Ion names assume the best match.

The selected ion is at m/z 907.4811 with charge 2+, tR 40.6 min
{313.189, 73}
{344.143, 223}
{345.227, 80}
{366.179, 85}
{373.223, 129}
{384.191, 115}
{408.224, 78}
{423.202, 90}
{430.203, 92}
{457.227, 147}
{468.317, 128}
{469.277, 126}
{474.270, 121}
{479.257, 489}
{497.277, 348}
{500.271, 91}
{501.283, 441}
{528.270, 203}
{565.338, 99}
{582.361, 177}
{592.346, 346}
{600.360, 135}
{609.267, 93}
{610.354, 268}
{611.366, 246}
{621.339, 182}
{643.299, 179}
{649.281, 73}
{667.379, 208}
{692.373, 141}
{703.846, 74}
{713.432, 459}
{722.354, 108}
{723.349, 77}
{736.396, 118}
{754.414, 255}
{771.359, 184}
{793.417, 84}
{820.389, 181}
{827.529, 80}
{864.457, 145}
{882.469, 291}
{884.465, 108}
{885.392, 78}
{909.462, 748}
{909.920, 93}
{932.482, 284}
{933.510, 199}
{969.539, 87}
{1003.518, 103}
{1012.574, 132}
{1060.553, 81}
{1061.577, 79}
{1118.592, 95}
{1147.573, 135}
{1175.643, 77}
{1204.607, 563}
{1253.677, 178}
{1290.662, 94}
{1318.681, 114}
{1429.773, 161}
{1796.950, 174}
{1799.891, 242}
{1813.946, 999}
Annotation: 423.20 y3 +TM[Oxidation]R; 609.27 y5 +AD; 722.35 y6 +L; 932.48 y8 +PL; 1003.52 y9 +A; 1060.55 y10 +G; 1147.57 y11 +S; 1204.61 y12 +G; 384.19 b5; 497.28 b6 +L; 610.35 b7 +I; 667.38 b8 +G; 754.41 b9 +S; 882.47 b11 +GA; 366.18 b5-H2O; 479.26 b6-H2O; 592.35 b7-H2O; 736.40 b9-H2O; 793.42 b10-H2O; 864.46 b11-H2O; 469.28 a6; 582.36 a7; 1813.95 parent
First choice: GGPATLIGSGAPLLADTM[Oxidation]R (0.99)
Modifications: oxidation on M18; Formula: C77H132N22O26S; Share of listed intensity explained: 46%; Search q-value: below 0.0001; Source protein: tRNA threonylcarbamoyl adenosine modification protein, YeaZ family (CCNA_00057, A0A0H3C4D9); Position in protein: 149-167; Neutral mass: 1812.948 Da

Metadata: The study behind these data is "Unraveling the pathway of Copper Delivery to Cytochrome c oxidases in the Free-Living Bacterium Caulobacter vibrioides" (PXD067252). This one is from Caulobacter vibrioides NA1000. Experimental condition: strain: NA1000; material: whole cells. The enzyme used for digestion was trypsin. Acquired on timsTOF Pro.